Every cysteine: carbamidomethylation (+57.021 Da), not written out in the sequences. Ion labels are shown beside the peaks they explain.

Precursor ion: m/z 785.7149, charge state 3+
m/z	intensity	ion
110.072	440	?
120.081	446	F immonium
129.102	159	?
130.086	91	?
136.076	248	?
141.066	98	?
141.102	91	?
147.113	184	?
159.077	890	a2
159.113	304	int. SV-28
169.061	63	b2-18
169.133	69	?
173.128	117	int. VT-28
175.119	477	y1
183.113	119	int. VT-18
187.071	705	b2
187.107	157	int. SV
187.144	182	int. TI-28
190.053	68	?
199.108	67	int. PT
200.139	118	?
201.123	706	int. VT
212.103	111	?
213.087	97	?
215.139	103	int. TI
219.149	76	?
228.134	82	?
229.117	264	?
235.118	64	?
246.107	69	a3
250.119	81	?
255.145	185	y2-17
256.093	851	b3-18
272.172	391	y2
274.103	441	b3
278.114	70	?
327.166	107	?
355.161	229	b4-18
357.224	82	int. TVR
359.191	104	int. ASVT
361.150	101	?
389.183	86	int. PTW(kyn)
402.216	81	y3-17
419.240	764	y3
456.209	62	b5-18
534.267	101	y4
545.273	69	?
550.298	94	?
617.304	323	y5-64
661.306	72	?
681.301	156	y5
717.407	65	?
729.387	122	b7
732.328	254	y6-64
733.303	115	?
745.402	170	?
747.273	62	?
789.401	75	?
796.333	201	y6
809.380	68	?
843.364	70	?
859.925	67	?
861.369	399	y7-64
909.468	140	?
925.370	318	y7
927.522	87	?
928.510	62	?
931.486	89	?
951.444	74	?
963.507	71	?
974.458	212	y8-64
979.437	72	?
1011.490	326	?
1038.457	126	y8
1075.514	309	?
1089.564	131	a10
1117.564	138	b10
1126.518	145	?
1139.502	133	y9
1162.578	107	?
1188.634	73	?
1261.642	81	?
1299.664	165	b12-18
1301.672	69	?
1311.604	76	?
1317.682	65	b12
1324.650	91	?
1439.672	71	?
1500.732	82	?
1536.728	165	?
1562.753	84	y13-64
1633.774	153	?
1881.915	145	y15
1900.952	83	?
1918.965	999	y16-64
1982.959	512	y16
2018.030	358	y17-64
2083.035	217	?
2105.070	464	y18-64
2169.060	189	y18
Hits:
* DASVTVRPTW(kyn)VTIEDM(ox)DFPR - 0.80
* other - 0.20

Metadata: Species listed for the study: Spodoptera frugiperda and Trichoplusia ni. The protein sample was treated with trypsin for digestion. Fragments with a clear isotope pattern were recalculated as singly charged ions.